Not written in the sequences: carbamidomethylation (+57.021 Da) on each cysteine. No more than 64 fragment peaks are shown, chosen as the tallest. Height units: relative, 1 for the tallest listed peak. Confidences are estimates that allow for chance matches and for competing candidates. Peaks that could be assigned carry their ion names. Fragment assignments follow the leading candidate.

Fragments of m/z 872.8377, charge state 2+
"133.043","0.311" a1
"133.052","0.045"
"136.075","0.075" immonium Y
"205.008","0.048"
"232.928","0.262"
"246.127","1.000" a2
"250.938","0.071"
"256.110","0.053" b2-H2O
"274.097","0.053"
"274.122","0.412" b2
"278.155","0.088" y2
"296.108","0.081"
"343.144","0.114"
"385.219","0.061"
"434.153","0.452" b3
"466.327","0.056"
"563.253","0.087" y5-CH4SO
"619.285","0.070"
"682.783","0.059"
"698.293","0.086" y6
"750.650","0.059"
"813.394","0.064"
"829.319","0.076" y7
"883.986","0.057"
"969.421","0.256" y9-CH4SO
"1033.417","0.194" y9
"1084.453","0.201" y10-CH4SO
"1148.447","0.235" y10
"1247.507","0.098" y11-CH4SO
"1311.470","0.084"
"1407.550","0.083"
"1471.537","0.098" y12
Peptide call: CLCYDGFMASM(+15.99)DMK
Probability: 75%
Other contenders: CLCYDGFM(+15.99)ASMDMK 10%
Same sequence; the site is what is uncertain.

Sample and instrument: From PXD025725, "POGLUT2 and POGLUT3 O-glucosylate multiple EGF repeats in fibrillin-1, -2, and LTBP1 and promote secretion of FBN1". The sample was obtained from Homo sapiens. The study maps O-glucosylation of EGF repeats on fibrillin-1, fibrillin-2 and LTBP1 by the O-glucosyltransferases POGLUT2 and POGLUT3. Endogenous FBN1 immunoprecipitated from primary dermal fibroblast medium and recombinant protein fragments expressed in wild-type or POGLUT2/3 double-knockout HEK293T cells were digested and analysed by LC-MS/MS to find and quantify modified peptides. The sample: strain: HEK293T; material: recombinant protein purified from conditioned medium; genotype: wild type; protein: FBN2 N-terminal fragment. Enzyme: trypsin. Fragmentation: HCD; instrument: Q Exactive.